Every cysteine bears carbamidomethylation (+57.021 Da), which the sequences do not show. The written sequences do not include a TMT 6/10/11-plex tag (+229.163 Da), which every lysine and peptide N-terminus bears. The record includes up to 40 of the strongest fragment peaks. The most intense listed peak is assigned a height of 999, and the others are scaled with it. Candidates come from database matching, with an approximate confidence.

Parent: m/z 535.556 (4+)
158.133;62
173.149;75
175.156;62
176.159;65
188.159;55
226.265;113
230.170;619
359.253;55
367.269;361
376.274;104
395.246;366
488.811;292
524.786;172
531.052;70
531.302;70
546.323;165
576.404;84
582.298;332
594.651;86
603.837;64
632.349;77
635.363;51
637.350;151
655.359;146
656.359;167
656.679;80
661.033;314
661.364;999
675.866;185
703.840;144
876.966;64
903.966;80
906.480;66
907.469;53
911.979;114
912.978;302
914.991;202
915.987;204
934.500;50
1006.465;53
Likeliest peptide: SKN(deam)GSDDQDKK, probability 0.98
Modifications: deamidation on N3; Molecular formula: C79[13C]16H159N19[15N]4O31; Calculated mass: 2138.1991 Da; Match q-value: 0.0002; Organism: Homo sapiens; Stretches of unproven order: S1-N3, G4-S5, Q8-D9
Labelled peaks:
230.170 whole tag
367.269 y2²⁺
376.274 y1
395.246 b3²⁺
488.811 y4²⁺
524.786 b6²⁺
531.052 parent-H2O⁴⁺
531.302 parent-NH3⁴⁺
546.323 y5²⁺
582.298 b7²⁺
603.837 y6²⁺
675.866 y8²⁺
703.840 b9²⁺

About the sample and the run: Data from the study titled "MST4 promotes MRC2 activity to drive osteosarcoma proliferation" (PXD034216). Derived from Homo sapiens. Sample details: strain: SaOS-2; material: osteosarcoma cells; tmt mix: MST4 overexpression and empty vector control, three replicates each. Digestion: trypsin. The mass spectrometer used was Orbitrap Fusion, with HCD as the fragmentation method.